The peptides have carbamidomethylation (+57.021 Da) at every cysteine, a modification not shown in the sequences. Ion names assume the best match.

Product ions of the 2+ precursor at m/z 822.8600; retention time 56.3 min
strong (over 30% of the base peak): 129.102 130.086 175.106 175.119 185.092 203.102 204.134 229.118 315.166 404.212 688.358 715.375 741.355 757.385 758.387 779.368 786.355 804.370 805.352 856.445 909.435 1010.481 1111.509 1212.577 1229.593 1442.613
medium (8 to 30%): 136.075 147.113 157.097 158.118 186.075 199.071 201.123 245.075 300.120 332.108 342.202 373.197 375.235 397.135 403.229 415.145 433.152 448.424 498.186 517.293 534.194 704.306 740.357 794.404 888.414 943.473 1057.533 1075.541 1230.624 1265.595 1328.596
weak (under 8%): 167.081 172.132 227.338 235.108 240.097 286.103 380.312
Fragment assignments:
147.113  y1 +K
204.134  y2 +G
404.212  y4 +AQ(+0.98)
517.293  y5 +I
794.404  y7 +NY
909.435  y8 +D
1010.481  y9 +T
1111.509  y10 +T
1212.577  y11 +T
1442.613  y13 +DD
203.102  b2 +TT
433.152  b4 +DD
534.194  b5 +T
129.102  y1-H2O
130.086  y1-NH3
315.166  y3-H2O
185.092  b2-H2O
300.120  b3-H2O
415.145  b4-H2O
175.106  a2
332.108  internal TDD
136.075  imm. Y
Peptide matches:
1) TTDDTTTDNYIAQ(+0.98)GK (good)
Mods: deamidation on Q13; Chemical formula: C67H105N17O31; Calculated monoisotopic mass: 1643.7162 Da; Intensity explained: 43%; Cleavages seen: 10 of 14; Protein match: tRNA (guanine(27)-N(2))-dimethyltransferase (TRMT1L, Q7Z2T5); Protein positions: 595-609; Precursor neutral mass: 1643.705 Da

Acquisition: Sample species: Homo sapiens. Sample conditions: run type: fraction series; strain: HEK293; material: cells; dose: 250 µg peptide; fraction: 01. The peptides result from digestion with trypsin. MS/MS fragmentation: HCD.